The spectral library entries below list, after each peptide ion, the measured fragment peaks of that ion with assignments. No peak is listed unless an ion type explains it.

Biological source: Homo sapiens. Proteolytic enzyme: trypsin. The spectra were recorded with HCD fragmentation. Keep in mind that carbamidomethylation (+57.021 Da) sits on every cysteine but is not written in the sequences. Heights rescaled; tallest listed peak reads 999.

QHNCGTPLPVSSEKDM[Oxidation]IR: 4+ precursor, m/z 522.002
101.072	77	a1
102.056	55	imm. E
110.072	174	imm. H
133.043	51	imm. C(cam)
175.119	247	y1
248.115	49	b2-18
249.099	81	b2-17
266.125	55	b2
284.161	70	internal PVS
340.633	88	b6-18^2
341.127	56	b6-17^2
363.141	45	b3-17
380.169	43	b3
389.158	53	b7-18^2
393.201	102	y10^3
435.239	73	y3
447.723	42	y7^2
459.240	100	y8-64^2
486.266	40	y4-64
491.239	236	y8^2
515.940	86	y14^3
540.772	147	y9^2
550.263	65	y4
557.300	251	y10-64^2
580.197	42	b5-17
580.293	47	y10-18^2
589.299	999	y10^2
597.220	66	b5
645.839	54	y11^2
678.362	57	y5
680.258	105	b6-18
694.365	113	y12^2
698.269	114	b6
830.435	40	y7-64
894.439	86	y7
917.470	210	y8-64
981.469	310	y8
1016.538	46	y9-64
1080.535	50	y9
1113.592	74	y10-64
1177.590	77	y10
ID confidence: 99%

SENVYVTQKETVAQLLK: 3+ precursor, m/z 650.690
129.103	258	y1-18
130.086	101	y1-17
136.076	265	imm. Y
147.113	216	y1
186.124	446	internal NV-28
189.087	999	a2
199.071	38	b2-18
200.103	73	internal AQ
201.123	32	internal VT
214.118	237	internal NV
217.082	846	b2
226.083	28	internal EN-18
230.114	158	internal TQ
235.144	212	internal VY-28
242.188	36	y2-18
244.093	31	internal EN
260.197	231	y2
263.139	213	internal VY
303.131	26	a3
313.115	70	b3-18
313.187	42	internal AQL
331.125	543	b3
358.209	28	internal TQK
364.188	28	internal YVT
373.281	102	y3
377.183	235	internal NVY
402.199	222	a4
430.194	187	b4
476.250	35	internal NVYV
501.340	87	y4
515.320	110	y9^2
570.347	27	y10-18^2
570.838	163	y10-17^2
572.378	328	y5
579.346	33	y10^2
620.862	31	y11-18^2
621.365	33	y11-17^2
629.871	410	y11^2
671.444	198	y6
679.407	316	y12^2
751.929	103	y13-18^2
752.436	117	y13-18^2+i
760.937	894	y13^2
772.497	311	y7
810.475	220	y14^2
810.971	285	y14^2+i
858.979	133	y15-17^2
867.493	828	y15^2
883.519	94	y8-18
901.536	473	y8
923.499	27	y16-17^2
1029.635	283	y9
1140.662	26	y10-17
1157.691	123	y10
1258.739	265	y11
1357.797	99	y12
1520.860	68	y13
ID confidence: 99%

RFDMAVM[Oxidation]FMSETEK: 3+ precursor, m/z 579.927
120.081	408	imm. F
129.102	187	y1-18
130.086	58	y1-17
147.112	158	y1
231.095	30	internal ET
267.114	49	b4-17^2
276.155	34	y2
360.676	59	b6^2
377.202	172	y3
419.200	190	b3
434.193	54	b7^2
506.242	95	y4
550.244	332	b4
558.592	144	prec-64^3
558.926	168	prec-64^3+i
593.279	663	y5
621.281	999	b5
692.352	230	a6
720.348	906	b6
724.318	351	y6
867.382	163	b7
871.386	622	y7
954.423	71	y8-64
1014.446	114	b8
1018.418	192	y8
ID confidence: 99%

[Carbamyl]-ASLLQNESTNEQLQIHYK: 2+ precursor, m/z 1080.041
101.071	46	imm. Q
110.072	130	imm. H
115.050	41	b1
129.103	92	y1-18
130.086	31	y1-17
136.076	56	imm. Y
147.113	77	y1
173.128	42	internal SL-28
184.072	55	b2-18
201.124	82	internal SL
202.083	264	b2
242.150	117	internal LQ
243.108	37	internal QN
244.092	35	internal NE
251.151	55	internal IH
273.134	43	internal HY-28
287.172	153	a3
297.156	577	b3-18
301.130	100	internal HY
310.177	185	y2
314.207	45	internal SLL
315.167	999	b3
355.233	31	internal LLQ
356.192	46	internal LQN
372.153	73	internal QNE
428.251	352	b4
447.235	411	y3
485.235	46	internal LQNE
556.308	32	b5
560.319	191	y4
670.355	53	b6
671.355	57	y5-17
688.380	188	y5
782.365	32	b7-17
799.396	89	b7
801.462	134	y6
802.384	32	y13^2
857.408	48	y14-18^2
857.905	99	y14-17^2
866.419	60	y14^2
912.487	39	y7-17
914.449	32	y15-17^2
922.956	49	y15^2
923.462	75	y15^2+i
929.524	121	y7
1023.022	76	y17^2
1071.520	36	prec-17^2
1155.576	36	y9-17
1172.614	115	y9
1273.656	131	y10
1343.649	43	y11-17
1360.688	270	y11
1471.708	44	b13
1472.708	46	y12-17
1489.735	151	y12
1586.752	92	y13-17
1603.776	252	y13
1713.808	31	y14-18
1714.809	118	y14-17
1731.834	118	y14
1844.903	38	y15
ID confidence: 99%